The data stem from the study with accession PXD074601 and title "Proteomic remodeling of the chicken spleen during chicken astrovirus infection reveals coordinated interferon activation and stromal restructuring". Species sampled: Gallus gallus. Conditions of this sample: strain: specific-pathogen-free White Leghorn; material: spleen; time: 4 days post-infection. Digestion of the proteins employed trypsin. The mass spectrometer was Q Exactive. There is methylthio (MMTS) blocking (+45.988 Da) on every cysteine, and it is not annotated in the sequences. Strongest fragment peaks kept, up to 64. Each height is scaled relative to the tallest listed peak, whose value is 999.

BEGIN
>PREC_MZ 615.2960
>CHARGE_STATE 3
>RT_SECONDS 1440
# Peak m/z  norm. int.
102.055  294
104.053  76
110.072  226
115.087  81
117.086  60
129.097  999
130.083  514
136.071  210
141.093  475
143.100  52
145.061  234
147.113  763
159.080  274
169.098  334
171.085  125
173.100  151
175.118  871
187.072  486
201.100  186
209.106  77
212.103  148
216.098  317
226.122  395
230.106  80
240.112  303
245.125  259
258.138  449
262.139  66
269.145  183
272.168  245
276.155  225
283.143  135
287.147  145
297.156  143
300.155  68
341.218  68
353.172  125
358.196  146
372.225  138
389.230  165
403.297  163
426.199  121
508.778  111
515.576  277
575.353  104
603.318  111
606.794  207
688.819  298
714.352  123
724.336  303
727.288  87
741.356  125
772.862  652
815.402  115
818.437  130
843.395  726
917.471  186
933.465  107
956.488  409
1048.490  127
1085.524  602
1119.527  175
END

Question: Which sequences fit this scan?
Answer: GEIPAGAEADDNEGDKKK
Estimated confidence: 0.99
Alternatives: n/a

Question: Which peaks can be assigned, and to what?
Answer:
ion	m/z
immonium E	102.055
y1	147.113
b2	187.072
internal PAGA	297.156
b3	300.155
internal DKK	372.225
internal PAGAE	426.199
y15(3+)	515.576
y5	575.353
y13(2+)	688.819
y14(2+)	724.336
y15(2+)	772.862
y7	818.437
y8	933.465
y9	1048.490
y10	1119.527